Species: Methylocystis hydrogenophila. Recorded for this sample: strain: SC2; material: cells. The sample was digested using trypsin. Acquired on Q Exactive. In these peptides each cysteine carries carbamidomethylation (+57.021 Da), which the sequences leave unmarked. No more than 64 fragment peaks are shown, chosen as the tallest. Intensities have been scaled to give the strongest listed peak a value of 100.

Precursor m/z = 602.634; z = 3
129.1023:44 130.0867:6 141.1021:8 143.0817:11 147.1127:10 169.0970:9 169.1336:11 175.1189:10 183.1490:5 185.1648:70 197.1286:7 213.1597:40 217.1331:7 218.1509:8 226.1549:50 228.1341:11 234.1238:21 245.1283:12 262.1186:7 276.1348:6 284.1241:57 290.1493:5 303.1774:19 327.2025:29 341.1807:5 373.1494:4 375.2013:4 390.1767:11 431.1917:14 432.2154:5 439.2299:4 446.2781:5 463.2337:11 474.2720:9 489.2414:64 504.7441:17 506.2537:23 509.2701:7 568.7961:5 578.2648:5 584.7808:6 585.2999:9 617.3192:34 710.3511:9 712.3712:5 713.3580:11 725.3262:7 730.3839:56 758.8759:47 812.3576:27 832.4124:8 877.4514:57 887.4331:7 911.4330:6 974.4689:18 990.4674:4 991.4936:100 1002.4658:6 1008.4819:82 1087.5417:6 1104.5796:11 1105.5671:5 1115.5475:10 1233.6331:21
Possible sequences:
1. AAFPADPKPVSFDNMAK, 0.99
Mods: none
Backbone bonds with an ion: 13 of 16
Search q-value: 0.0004
Residues the ladder does not order: A5-D6, N14-M15
Fragment annotation:
129.1023 44 y1-H2O+
130.0867 6 y1-NH3+
141.1021 8 unassigned
143.0817 11 b2+
147.1127 10 y1+
169.0970 9 unassigned
169.1336 11 unassigned
175.1189 10 unassigned
183.1490 5 unassigned
185.1648 70 unassigned
197.1286 7 unassigned
213.1597 40 unassigned
217.1331 7 unassigned
218.1509 8 y2+
226.1549 50 unassigned
228.1341 11 unassigned
234.1238 21 unassigned
245.1283 12 unassigned
262.1186 7 unassigned
276.1348 6 unassigned
284.1241 57 internal PAD
290.1493 5 b3+
303.1774 19 unassigned
327.2025 29 unassigned
341.1807 5 internal DPK
373.1494 4 unassigned
375.2013 4 unassigned
390.1767 11 unassigned
431.1917 14 internal FPAD
432.2154 5 unassigned
439.2299 4 b9-H2O++
446.2781 5 unassigned
463.2337 11 y4+
474.2720 9 unassigned
489.2414 64 unassigned
504.7441 17 y9++
506.2537 23 y14+++
509.2701 7 internal PADPK
568.7961 5 y10++
578.2648 5 y5+
584.7808 6 unassigned
585.2999 9 unassigned
617.3192 34 y11++
710.3511 9 y13++
712.3712 5 unassigned
713.3580 11 unassigned
725.3262 7 y6+
730.3839 56 unassigned
758.8759 47 y14++
812.3576 27 y7+
832.4124 8 y15++
877.4514 57 b9-H2O+
887.4331 7 unassigned
911.4330 6 y8+
974.4689 18 unassigned
990.4674 4 y9-H2O+
991.4936 100 unassigned
1002.4658 6 unassigned
1008.4819 82 y9+
1087.5417 6 unassigned
1104.5796 11 unassigned
1105.5671 5 unassigned
1115.5475 10 unassigned
1233.6331 21 y11+